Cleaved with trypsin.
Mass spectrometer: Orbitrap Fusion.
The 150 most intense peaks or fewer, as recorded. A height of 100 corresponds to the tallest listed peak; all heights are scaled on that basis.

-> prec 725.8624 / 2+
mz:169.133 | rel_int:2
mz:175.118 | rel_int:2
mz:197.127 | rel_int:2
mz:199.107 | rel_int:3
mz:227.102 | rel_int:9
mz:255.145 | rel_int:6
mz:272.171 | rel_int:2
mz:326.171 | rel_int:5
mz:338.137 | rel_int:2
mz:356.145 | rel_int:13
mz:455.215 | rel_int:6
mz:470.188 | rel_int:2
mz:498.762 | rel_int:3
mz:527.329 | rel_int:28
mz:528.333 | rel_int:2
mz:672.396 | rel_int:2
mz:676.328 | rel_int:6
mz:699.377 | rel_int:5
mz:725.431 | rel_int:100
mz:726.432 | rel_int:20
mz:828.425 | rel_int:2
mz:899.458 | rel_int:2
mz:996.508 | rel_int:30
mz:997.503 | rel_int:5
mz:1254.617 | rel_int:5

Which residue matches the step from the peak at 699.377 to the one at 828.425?
Delta = 129.048; match: glutamate (E) (residue mass 129.043).

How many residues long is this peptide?
Peptide length = 14 residues.

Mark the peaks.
[(169.133, "a2"), (175.118, "y1"), (197.127, "b2"), (199.107, "internal PE-28"), (227.102, "internal PE"), (326.171, "b3"), (338.137, "internal PEE-18"), (356.145, "internal PEE"), (455.215, "b4"), (470.188, "internal PAEGD"), (498.762, "y10^2+"), (527.329, "y5"), (528.333, "y5 13C"), (676.328, "y13^2+"), (699.377, "y7"), (828.425, "y8"), (899.458, "y9"), (996.508, "y10"), (997.503, "y10 13C")]

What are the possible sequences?
- VPEEPAEGDPAALR (99%)

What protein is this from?
Uncharacterized protein (CHLRE_03g191150v5, A8IRX8), residues 434 to 447.

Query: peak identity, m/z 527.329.
What appears at m/z 527.329 is y5, namely the last 5 residues (PAALR), charge 1+.

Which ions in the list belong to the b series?
b2, b3 and b4.